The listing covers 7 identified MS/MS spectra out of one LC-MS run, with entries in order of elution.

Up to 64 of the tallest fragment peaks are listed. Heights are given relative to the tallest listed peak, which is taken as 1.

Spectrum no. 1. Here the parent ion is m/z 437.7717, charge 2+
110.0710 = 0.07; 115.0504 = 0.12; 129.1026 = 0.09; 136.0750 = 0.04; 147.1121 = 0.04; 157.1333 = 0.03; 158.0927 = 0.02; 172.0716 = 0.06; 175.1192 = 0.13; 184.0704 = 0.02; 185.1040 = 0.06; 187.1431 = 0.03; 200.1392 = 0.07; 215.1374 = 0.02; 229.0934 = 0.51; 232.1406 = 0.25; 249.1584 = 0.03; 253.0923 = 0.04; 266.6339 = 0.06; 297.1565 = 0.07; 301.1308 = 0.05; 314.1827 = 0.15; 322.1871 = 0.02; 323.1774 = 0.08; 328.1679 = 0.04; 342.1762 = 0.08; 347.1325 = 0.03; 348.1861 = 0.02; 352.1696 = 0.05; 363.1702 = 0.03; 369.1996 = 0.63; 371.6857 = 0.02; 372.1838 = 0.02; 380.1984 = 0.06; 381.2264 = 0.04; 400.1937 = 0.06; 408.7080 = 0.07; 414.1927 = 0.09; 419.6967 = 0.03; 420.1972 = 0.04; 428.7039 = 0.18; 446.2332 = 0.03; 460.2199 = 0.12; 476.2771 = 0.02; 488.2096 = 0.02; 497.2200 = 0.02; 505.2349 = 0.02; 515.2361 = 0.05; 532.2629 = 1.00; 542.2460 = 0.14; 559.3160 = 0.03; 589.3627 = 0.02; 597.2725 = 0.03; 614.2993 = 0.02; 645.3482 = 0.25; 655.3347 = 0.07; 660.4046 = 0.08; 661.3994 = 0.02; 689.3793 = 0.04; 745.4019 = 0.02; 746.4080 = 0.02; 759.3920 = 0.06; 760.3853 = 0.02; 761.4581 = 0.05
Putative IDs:
* LTALKGSGK (confidence 0.90)
Fragment matches:
110.0710 = 0.07 ?; 115.0504 = 0.12 ?; 129.1026 = 0.09 y1-18; 136.0750 = 0.04 ?; 147.1121 = 0.04 y1; 157.1333 = 0.03 ?; 158.0927 = 0.02 ?; 172.0716 = 0.06 ?; 175.1192 = 0.13 ?; 184.0704 = 0.02 ?; 185.1040 = 0.06 ?; 187.1431 = 0.03 a2; 200.1392 = 0.07 ?; 215.1374 = 0.02 b2; 229.0934 = 0.51 ?; 232.1406 = 0.25 ?; 249.1584 = 0.03 ?; 253.0923 = 0.04 ?; 266.6339 = 0.06 ?; 297.1565 = 0.07 ?; 301.1308 = 0.05 ?; 314.1827 = 0.15 ?; 322.1871 = 0.02 y7-17(2+); 323.1774 = 0.08 ?; 328.1679 = 0.04 ?; 342.1762 = 0.08 ?; 347.1325 = 0.03 ?; 348.1861 = 0.02 y4; 352.1696 = 0.05 ?; 363.1702 = 0.03 ?; 369.1996 = 0.63 ?; 371.6857 = 0.02 ?; 372.1838 = 0.02 ?; 380.1984 = 0.06 ?; 381.2264 = 0.04 y8(2+); 400.1937 = 0.06 ?; 408.7080 = 0.07 ?; 414.1927 = 0.09 ?; 419.6967 = 0.03 ?; 420.1972 = 0.04 ?; 428.7039 = 0.18 ?; 446.2332 = 0.03 ?; 460.2199 = 0.12 ?; 476.2771 = 0.02 y5; 488.2096 = 0.02 ?; 497.2200 = 0.02 ?; 505.2349 = 0.02 ?; 515.2361 = 0.05 ?; 532.2629 = 1.00 ?; 542.2460 = 0.14 ?; 559.3160 = 0.03 ?; 589.3627 = 0.02 y6; 597.2725 = 0.03 ?; 614.2993 = 0.02 ?; 645.3482 = 0.25 ?; 655.3347 = 0.07 ?; 660.4046 = 0.08 y7; 661.3994 = 0.02 ?; 689.3793 = 0.04 ?; 745.4019 = 0.02 ?; 746.4080 = 0.02 ?; 759.3920 = 0.06 ?; 760.3853 = 0.02 ?; 761.4581 = 0.05 ?
Further peaks fit a co-eluting peptide: GGNLYHGR [z=2] - 115.0504 b2 | 175.1192 y1 | 229.0934 b3 | 232.1406 y2 | 342.1762 b4 | 369.1996 y3 | 505.2349 b5 | 532.2629 y4

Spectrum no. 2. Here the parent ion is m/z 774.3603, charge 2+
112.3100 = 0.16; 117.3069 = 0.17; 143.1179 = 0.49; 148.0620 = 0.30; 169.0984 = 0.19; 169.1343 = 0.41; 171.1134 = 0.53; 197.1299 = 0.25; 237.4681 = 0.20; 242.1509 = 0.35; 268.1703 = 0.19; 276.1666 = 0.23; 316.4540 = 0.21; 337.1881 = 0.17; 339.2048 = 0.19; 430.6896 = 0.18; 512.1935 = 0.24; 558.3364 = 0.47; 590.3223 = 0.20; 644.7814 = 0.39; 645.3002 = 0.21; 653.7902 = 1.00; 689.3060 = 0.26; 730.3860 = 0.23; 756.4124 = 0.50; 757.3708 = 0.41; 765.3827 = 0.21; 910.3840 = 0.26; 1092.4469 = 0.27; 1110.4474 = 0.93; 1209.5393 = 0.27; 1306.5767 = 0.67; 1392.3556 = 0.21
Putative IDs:
* AVAPVAETKSDDSEE (confidence 0.90)
Fragment matches:
112.3100 = 0.16 ?; 117.3069 = 0.17 ?; 143.1179 = 0.49 a2; 148.0620 = 0.30 y1; 169.0984 = 0.19 int(AP); 169.1343 = 0.41 int(PV-28); 171.1134 = 0.53 b2; 197.1299 = 0.25 int(PV); 237.4681 = 0.20 ?; 242.1509 = 0.35 b3; 268.1703 = 0.19 ?; 276.1666 = 0.23 ?; 316.4540 = 0.21 ?; 337.1881 = 0.17 ?; 339.2048 = 0.19 b4; 430.6896 = 0.18 ?; 512.1935 = 0.24 ?; 558.3364 = 0.47 ?; 590.3223 = 0.20 ?; 644.7814 = 0.39 y12-18(2+); 645.3002 = 0.21 ?; 653.7902 = 1.00 y12(2+); 689.3060 = 0.26 y13(2+); 730.3860 = 0.23 ?; 756.4124 = 0.50 ?; 757.3708 = 0.41 ?; 765.3827 = 0.21 ?; 910.3840 = 0.26 ?; 1092.4469 = 0.27 y10-18; 1110.4474 = 0.93 y10; 1209.5393 = 0.27 ?; 1306.5767 = 0.67 y12; 1392.3556 = 0.21 ?

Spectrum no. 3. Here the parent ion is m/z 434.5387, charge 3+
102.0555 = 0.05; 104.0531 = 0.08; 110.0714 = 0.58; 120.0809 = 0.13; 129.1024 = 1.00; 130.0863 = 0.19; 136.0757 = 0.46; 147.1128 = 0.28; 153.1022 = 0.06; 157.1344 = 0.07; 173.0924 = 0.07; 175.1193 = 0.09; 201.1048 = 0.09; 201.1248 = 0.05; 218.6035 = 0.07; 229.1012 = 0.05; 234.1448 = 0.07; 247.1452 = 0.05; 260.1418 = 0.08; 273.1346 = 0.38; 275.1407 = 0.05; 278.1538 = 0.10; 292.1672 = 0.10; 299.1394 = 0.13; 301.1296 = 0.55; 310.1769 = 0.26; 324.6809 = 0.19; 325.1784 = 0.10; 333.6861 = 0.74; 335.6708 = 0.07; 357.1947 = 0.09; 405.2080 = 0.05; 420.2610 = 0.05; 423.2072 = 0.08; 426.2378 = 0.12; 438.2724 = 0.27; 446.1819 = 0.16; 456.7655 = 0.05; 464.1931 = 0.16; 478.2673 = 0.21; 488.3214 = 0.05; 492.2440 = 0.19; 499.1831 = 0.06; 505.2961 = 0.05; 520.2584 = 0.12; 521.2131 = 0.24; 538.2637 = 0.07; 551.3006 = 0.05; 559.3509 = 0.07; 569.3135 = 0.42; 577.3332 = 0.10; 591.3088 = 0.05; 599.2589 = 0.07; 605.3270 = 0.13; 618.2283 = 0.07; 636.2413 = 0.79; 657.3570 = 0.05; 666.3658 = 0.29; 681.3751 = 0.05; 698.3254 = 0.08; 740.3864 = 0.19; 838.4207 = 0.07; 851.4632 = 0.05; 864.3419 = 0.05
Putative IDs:
* HYYGDPMKYK (confidence 0.99)
Fragment matches:
102.0555 = 0.05 ?; 104.0531 = 0.08 immonium M; 110.0714 = 0.58 immonium H; 120.0809 = 0.13 ?; 129.1024 = 1.00 y1-18; 130.0863 = 0.19 y1-17; 136.0757 = 0.46 immonium Y; 147.1128 = 0.28 y1; 153.1022 = 0.06 ?; 157.1344 = 0.07 ?; 173.0924 = 0.07 ?; 175.1193 = 0.09 ?; 201.1048 = 0.09 int(PM-28); 201.1248 = 0.05 ?; 218.6035 = 0.07 ?; 229.1012 = 0.05 int(PM); 234.1448 = 0.07 ?; 247.1452 = 0.05 ?; 260.1418 = 0.08 int(MK); 273.1346 = 0.38 a2; 275.1407 = 0.05 ?; 278.1538 = 0.10 ?; 292.1672 = 0.10 y2-18; 299.1394 = 0.13 ?; 301.1296 = 0.55 b2; 310.1769 = 0.26 y2; 324.6809 = 0.19 ?; 325.1784 = 0.10 ?; 333.6861 = 0.74 y5(2+); 335.6708 = 0.07 ?; 357.1947 = 0.09 int(PMK); 405.2080 = 0.05 ?; 420.2610 = 0.05 y3-18; 423.2072 = 0.08 int(MKY); 426.2378 = 0.12 ?; 438.2724 = 0.27 y3; 446.1819 = 0.16 b3-18; 456.7655 = 0.05 ?; 464.1931 = 0.16 b3; 478.2673 = 0.21 ?; 488.3214 = 0.05 ?; 492.2440 = 0.19 ?; 499.1831 = 0.06 int(YYGD); 505.2961 = 0.05 ?; 520.2584 = 0.12 int(PMKY); 521.2131 = 0.24 b4; 538.2637 = 0.07 ?; 551.3006 = 0.05 y4-18; 559.3509 = 0.07 ?; 569.3135 = 0.42 y4; 577.3332 = 0.10 ?; 591.3088 = 0.05 ?; 599.2589 = 0.07 ?; 605.3270 = 0.13 ?; 618.2283 = 0.07 b5-18; 636.2413 = 0.79 b5; 657.3570 = 0.05 ?; 666.3658 = 0.29 y5; 681.3751 = 0.05 ?; 698.3254 = 0.08 ?; 740.3864 = 0.19 ?; 838.4207 = 0.07 y7; 851.4632 = 0.05 ?; 864.3419 = 0.05 b7

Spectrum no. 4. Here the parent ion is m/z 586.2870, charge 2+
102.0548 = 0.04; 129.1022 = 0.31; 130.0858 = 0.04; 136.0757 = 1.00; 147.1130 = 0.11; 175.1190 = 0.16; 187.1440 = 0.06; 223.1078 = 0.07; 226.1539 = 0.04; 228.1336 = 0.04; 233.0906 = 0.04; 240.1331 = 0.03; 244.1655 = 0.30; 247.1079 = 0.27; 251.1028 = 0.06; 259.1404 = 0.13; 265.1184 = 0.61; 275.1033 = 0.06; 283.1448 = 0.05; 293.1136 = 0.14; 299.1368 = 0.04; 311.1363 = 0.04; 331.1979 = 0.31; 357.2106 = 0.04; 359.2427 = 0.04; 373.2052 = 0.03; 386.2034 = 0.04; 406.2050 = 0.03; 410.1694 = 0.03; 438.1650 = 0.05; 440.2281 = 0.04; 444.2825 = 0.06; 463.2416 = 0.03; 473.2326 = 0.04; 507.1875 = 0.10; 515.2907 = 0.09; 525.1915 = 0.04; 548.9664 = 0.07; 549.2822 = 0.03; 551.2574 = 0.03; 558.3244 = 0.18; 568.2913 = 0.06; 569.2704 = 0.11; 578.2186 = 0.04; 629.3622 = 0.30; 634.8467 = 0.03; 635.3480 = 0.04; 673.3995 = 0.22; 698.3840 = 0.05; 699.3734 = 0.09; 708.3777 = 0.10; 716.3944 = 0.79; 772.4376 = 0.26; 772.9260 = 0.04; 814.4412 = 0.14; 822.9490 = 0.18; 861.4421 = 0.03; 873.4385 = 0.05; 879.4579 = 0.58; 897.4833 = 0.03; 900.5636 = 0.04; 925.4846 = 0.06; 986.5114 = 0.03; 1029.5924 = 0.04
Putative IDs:
* EYYSANISPK (confidence 0.99)
Fragment matches:
102.0548 = 0.04 a1; 129.1022 = 0.31 y1-18; 130.0858 = 0.04 y1-17; 136.0757 = 1.00 immonium Y; 147.1130 = 0.11 y1; 175.1190 = 0.16 ?; 187.1440 = 0.06 ?; 223.1078 = 0.07 int(YS-28); 226.1539 = 0.04 y2-18; 228.1336 = 0.04 int(NI); 233.0906 = 0.04 int(YS-18); 240.1331 = 0.03 ?; 244.1655 = 0.30 y2; 247.1079 = 0.27 ?; 251.1028 = 0.06 int(YS); 259.1404 = 0.13 ?; 265.1184 = 0.61 a2; 275.1033 = 0.06 b2-18; 283.1448 = 0.05 ?; 293.1136 = 0.14 b2; 299.1368 = 0.04 ?; 311.1363 = 0.04 ?; 331.1979 = 0.31 y3; 357.2106 = 0.04 ?; 359.2427 = 0.04 ?; 373.2052 = 0.03 ?; 386.2034 = 0.04 int(SANI); 406.2050 = 0.03 ?; 410.1694 = 0.03 ?; 438.1650 = 0.05 b3-18; 440.2281 = 0.04 y8(2+); 444.2825 = 0.06 y4; 463.2416 = 0.03 ?; 473.2326 = 0.04 ?; 507.1875 = 0.10 ?; 515.2907 = 0.09 ?; 525.1915 = 0.04 ?; 548.9664 = 0.07 ?; 549.2822 = 0.03 ?; 551.2574 = 0.03 ?; 558.3244 = 0.18 y5; 568.2913 = 0.06 ?; 569.2704 = 0.11 ?; 578.2186 = 0.04 ?; 629.3622 = 0.30 y6; 634.8467 = 0.03 ?; 635.3480 = 0.04 ?; 673.3995 = 0.22 ?; 698.3840 = 0.05 y7-18; 699.3734 = 0.09 y7-17; 708.3777 = 0.10 ?; 716.3944 = 0.79 y7; 772.4376 = 0.26 ?; 772.9260 = 0.04 ?; 814.4412 = 0.14 ?; 822.9490 = 0.18 ?; 861.4421 = 0.03 y8-18; 873.4385 = 0.05 ?; 879.4579 = 0.58 y8; 897.4833 = 0.03 ?; 900.5636 = 0.04 ?; 925.4846 = 0.06 ?; 986.5114 = 0.03 ?; 1029.5924 = 0.04 ?
Further peaks fit a co-eluting peptide: ITKEQEEKVSNIALR [z=3] - 175.1190 y1 | 359.2427 y3 | 673.3995 y6 | 900.5636 y8 | 986.5114 b8

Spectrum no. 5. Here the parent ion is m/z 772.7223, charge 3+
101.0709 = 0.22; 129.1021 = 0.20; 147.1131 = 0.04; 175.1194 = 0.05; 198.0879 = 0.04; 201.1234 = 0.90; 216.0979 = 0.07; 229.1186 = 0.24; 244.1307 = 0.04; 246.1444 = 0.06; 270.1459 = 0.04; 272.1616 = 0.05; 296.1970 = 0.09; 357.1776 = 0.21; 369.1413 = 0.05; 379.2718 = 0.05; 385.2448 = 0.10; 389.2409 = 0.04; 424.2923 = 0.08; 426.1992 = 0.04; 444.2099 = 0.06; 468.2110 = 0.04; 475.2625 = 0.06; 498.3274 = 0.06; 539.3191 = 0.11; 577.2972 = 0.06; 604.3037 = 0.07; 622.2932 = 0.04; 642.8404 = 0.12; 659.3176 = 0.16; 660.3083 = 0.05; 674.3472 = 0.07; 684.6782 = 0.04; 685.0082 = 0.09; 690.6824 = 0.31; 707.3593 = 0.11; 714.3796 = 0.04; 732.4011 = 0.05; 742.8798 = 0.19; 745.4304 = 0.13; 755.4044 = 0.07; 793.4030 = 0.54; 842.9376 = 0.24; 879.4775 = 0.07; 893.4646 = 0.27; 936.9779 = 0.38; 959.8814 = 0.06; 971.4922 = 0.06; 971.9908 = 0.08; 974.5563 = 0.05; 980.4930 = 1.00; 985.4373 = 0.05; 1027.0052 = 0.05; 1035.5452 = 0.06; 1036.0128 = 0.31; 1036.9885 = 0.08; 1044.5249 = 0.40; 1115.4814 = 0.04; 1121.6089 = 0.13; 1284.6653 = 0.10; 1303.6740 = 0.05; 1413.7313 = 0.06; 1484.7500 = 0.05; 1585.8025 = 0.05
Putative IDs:
* DIQSSTVTAEYGGKFKEQATR (confidence 0.99)
Fragment matches:
101.0709 = 0.22 immonium Q; 129.1021 = 0.20 ?; 147.1131 = 0.04 ?; 175.1194 = 0.05 y1; 198.0879 = 0.04 int(QS-18); 201.1234 = 0.90 a2; 216.0979 = 0.07 int(QS); 229.1186 = 0.24 b2; 244.1307 = 0.04 ?; 246.1444 = 0.06 ?; 270.1459 = 0.04 ?; 272.1616 = 0.05 int(VTA); 296.1970 = 0.09 ?; 357.1776 = 0.21 b3; 369.1413 = 0.05 ?; 379.2718 = 0.05 ?; 385.2448 = 0.10 ?; 389.2409 = 0.04 ?; 424.2923 = 0.08 ?; 426.1992 = 0.04 b4-18; 444.2099 = 0.06 b4; 468.2110 = 0.04 ?; 475.2625 = 0.06 y4; 498.3274 = 0.06 ?; 539.3191 = 0.11 ?; 577.2972 = 0.06 ?; 604.3037 = 0.07 y5; 622.2932 = 0.04 ?; 642.8404 = 0.12 y11(2+); 659.3176 = 0.16 ?; 660.3083 = 0.05 ?; 674.3472 = 0.07 ?; 684.6782 = 0.04 ?; 685.0082 = 0.09 ?; 690.6824 = 0.31 ?; 707.3593 = 0.11 y12(2+); 714.3796 = 0.04 ?; 732.4011 = 0.05 y6; 742.8798 = 0.19 y13(2+); 745.4304 = 0.13 ?; 755.4044 = 0.07 ?; 793.4030 = 0.54 y14(2+); 842.9376 = 0.24 y15(2+); 879.4775 = 0.07 y7; 893.4646 = 0.27 y16(2+); 936.9779 = 0.38 y17(2+); 959.8814 = 0.06 ?; 971.4922 = 0.06 y18-18(2+); 971.9908 = 0.08 y18-18(2+) iso1; 974.5563 = 0.05 ?; 980.4930 = 1.00 y18(2+); 985.4373 = 0.05 ?; 1027.0052 = 0.05 ?; 1035.5452 = 0.06 ?; 1036.0128 = 0.31 y19-17(2+); 1036.9885 = 0.08 ?; 1044.5249 = 0.40 y19(2+); 1115.4814 = 0.04 ?; 1121.6089 = 0.13 y10; 1284.6653 = 0.10 y11; 1303.6740 = 0.05 ?; 1413.7313 = 0.06 ?; 1484.7500 = 0.05 y13; 1585.8025 = 0.05 y14

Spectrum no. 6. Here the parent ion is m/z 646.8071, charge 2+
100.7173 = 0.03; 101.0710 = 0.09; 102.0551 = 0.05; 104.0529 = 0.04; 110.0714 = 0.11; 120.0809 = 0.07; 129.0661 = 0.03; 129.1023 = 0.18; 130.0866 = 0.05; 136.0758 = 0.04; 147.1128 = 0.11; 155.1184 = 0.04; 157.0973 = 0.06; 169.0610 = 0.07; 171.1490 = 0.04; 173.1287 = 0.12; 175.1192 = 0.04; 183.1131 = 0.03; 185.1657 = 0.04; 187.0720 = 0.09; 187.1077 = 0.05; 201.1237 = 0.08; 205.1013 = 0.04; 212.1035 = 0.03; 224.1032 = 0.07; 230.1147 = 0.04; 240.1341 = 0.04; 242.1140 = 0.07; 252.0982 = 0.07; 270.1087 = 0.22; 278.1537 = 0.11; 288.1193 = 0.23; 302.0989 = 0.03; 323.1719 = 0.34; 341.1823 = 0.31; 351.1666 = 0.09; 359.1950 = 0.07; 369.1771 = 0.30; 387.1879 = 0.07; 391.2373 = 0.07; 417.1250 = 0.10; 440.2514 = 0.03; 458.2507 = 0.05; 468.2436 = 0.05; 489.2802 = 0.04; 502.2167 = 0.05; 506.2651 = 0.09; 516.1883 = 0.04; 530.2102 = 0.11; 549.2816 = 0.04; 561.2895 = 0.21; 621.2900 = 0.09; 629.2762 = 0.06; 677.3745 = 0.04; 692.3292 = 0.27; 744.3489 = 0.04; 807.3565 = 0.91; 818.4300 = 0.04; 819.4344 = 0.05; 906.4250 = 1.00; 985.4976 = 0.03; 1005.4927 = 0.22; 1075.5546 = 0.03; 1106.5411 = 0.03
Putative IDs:
* EGTVVDADDLMK (confidence 0.99)
Fragment matches:
100.7173 = 0.03 ?; 101.0710 = 0.09 ?; 102.0551 = 0.05 a1; 104.0529 = 0.04 immonium M; 110.0714 = 0.11 ?; 120.0809 = 0.07 ?; 129.0661 = 0.03 ?; 129.1023 = 0.18 y1-18; 130.0866 = 0.05 y1-17; 136.0758 = 0.04 ?; 147.1128 = 0.11 y1; 155.1184 = 0.04 ?; 157.0973 = 0.06 ?; 169.0610 = 0.07 b2-18; 171.1490 = 0.04 ?; 173.1287 = 0.12 int(TV-28); 175.1192 = 0.04 ?; 183.1131 = 0.03 int(TV-18); 185.1657 = 0.04 ?; 187.0720 = 0.09 b2; 187.1077 = 0.05 ?; 201.1237 = 0.08 int(TV); 205.1013 = 0.04 ?; 212.1035 = 0.03 ?; 224.1032 = 0.07 ?; 230.1147 = 0.04 ?; 240.1341 = 0.04 ?; 242.1140 = 0.07 ?; 252.0982 = 0.07 ?; 270.1087 = 0.22 b3-18; 278.1537 = 0.11 y2; 288.1193 = 0.23 b3; 302.0989 = 0.03 int(DAD); 323.1719 = 0.34 ?; 341.1823 = 0.31 ?; 351.1666 = 0.09 ?; 359.1950 = 0.07 a4; 369.1771 = 0.30 b4-18; 387.1879 = 0.07 b4; 391.2373 = 0.07 y3; 417.1250 = 0.10 int(DADD); 440.2514 = 0.03 ?; 458.2507 = 0.05 ?; 468.2436 = 0.05 b5-18; 489.2802 = 0.04 ?; 502.2167 = 0.05 ?; 506.2651 = 0.09 y4; 516.1883 = 0.04 ?; 530.2102 = 0.11 ?; 549.2816 = 0.04 ?; 561.2895 = 0.21 ?; 621.2900 = 0.09 y5; 629.2762 = 0.06 ?; 677.3745 = 0.04 ?; 692.3292 = 0.27 y6; 744.3489 = 0.04 ?; 807.3565 = 0.91 y7; 818.4300 = 0.04 ?; 819.4344 = 0.05 ?; 906.4250 = 1.00 y8; 985.4976 = 0.03 ?; 1005.4927 = 0.22 y9; 1075.5546 = 0.03 ?; 1106.5411 = 0.03 y10

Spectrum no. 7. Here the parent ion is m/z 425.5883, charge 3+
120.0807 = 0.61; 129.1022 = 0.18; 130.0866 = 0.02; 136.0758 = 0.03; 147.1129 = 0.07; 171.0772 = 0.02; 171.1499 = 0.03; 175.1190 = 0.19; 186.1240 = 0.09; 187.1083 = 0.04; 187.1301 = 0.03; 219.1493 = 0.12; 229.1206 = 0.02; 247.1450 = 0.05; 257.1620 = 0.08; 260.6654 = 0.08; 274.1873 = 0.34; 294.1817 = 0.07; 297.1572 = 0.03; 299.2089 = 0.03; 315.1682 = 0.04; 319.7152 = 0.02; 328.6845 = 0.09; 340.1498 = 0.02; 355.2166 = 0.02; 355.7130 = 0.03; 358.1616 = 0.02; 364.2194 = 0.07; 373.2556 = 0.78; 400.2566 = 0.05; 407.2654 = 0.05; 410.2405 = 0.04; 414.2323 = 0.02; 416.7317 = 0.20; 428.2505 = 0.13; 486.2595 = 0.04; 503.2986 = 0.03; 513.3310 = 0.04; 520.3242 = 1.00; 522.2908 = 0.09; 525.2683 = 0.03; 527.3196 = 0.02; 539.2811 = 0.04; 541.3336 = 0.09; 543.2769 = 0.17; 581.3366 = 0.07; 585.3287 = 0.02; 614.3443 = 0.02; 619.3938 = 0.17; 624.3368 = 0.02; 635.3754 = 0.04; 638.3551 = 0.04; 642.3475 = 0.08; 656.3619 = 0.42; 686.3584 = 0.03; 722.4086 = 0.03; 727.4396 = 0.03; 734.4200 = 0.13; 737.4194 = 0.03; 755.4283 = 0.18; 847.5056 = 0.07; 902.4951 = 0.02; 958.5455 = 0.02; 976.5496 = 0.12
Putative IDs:
* LGKEIDVFVVR (confidence 0.99)
Fragment matches:
120.0807 = 0.61 immonium F; 129.1022 = 0.18 ?; 130.0866 = 0.02 ?; 136.0758 = 0.03 ?; 147.1129 = 0.07 ?; 171.0772 = 0.02 ?; 171.1499 = 0.03 ?; 175.1190 = 0.19 y1; 186.1240 = 0.09 int(GK); 187.1083 = 0.04 ?; 187.1301 = 0.03 y3(2+); 219.1493 = 0.12 int(VF-28); 229.1206 = 0.02 int(ID); 247.1450 = 0.05 int(VF); 257.1620 = 0.08 y2-17; 260.6654 = 0.08 y4(2+); 274.1873 = 0.34 y2; 294.1817 = 0.07 ?; 297.1572 = 0.03 int(GKE-18); 299.2089 = 0.03 b3; 315.1682 = 0.04 int(GKE); 319.7152 = 0.02 ?; 328.6845 = 0.09 b6(2+); 340.1498 = 0.02 int(EID-18); 355.2166 = 0.02 ?; 355.7130 = 0.03 ?; 358.1616 = 0.02 int(EID); 364.2194 = 0.07 ?; 373.2556 = 0.78 y3; 400.2566 = 0.05 a4; 407.2654 = 0.05 ?; 410.2405 = 0.04 b4-18; 414.2323 = 0.02 ?; 416.7317 = 0.20 ?; 428.2505 = 0.13 b4; 486.2595 = 0.04 int(KEID); 503.2986 = 0.03 y4-17; 513.3310 = 0.04 ?; 520.3242 = 1.00 y4; 522.2908 = 0.09 ?; 525.2683 = 0.03 ?; 527.3196 = 0.02 ?; 539.2811 = 0.04 ?; 541.3336 = 0.09 b5; 543.2769 = 0.17 ?; 581.3366 = 0.07 y10(2+); 585.3287 = 0.02 ?; 614.3443 = 0.02 ?; 619.3938 = 0.17 y5; 624.3368 = 0.02 ?; 635.3754 = 0.04 ?; 638.3551 = 0.04 b6-18; 642.3475 = 0.08 ?; 656.3619 = 0.42 b6; 686.3584 = 0.03 ?; 722.4086 = 0.03 ?; 727.4396 = 0.03 a7; 734.4200 = 0.13 y6; 737.4194 = 0.03 b7-18; 755.4283 = 0.18 b7; 847.5056 = 0.07 y7; 902.4951 = 0.02 b8; 958.5455 = 0.02 y8-18; 976.5496 = 0.12 y8

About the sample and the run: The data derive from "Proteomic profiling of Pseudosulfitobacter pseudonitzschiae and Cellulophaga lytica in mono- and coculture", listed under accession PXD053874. Species in the dataset: Cellulophaga lytica and Pseudosulfitobacter pseudonitzschiae. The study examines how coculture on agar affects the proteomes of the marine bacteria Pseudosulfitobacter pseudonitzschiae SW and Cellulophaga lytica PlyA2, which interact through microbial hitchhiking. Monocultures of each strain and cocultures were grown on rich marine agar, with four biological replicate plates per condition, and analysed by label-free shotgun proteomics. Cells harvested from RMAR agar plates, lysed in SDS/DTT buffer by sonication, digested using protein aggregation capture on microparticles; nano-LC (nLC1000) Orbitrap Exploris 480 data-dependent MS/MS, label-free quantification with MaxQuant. Cleaved with trypsin. Which instrument and fragmentation? Orbitrap Exploris 480 and HCD.